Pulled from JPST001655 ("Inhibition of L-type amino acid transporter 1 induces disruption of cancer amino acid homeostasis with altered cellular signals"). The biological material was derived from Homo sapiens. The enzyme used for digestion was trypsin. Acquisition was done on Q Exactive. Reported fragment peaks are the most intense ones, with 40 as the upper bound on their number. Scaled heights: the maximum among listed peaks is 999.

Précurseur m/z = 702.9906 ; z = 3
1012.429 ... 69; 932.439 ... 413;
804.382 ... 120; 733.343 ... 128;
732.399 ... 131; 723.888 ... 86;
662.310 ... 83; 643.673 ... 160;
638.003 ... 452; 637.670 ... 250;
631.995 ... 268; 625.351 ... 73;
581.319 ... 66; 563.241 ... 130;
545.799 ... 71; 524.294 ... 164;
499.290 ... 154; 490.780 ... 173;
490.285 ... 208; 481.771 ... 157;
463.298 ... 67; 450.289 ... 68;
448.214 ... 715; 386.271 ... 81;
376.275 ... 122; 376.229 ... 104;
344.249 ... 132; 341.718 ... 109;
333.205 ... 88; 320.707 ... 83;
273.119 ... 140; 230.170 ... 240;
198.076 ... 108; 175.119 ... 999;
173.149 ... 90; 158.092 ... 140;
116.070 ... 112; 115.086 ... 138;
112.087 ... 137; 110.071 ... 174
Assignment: [TMT6plex]-RAS[Phospho]RS[Phospho]LDGAAAVDSADR [0.99]
Formula: C75[13C]4H138N27[15N]O35P2
Explained intensity: 48%
Backbone bonds with an ion: 8 of 16
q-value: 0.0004
From protein: Protein 4.1 (EPB41, P11171)
Position in protein: 538-554
Marked peaks: y1 (175.119); y4 (448.214); y5 (563.241); y6 (662.310); y7 (733.343); y8 (804.382); y10 (932.439); b1 (386.271); y1-NH3 (158.092); y2-NH3 (273.119); b4-H3PO4(2+) (341.718); R-NH3 immonium (112.087); cleaved tag (230.170)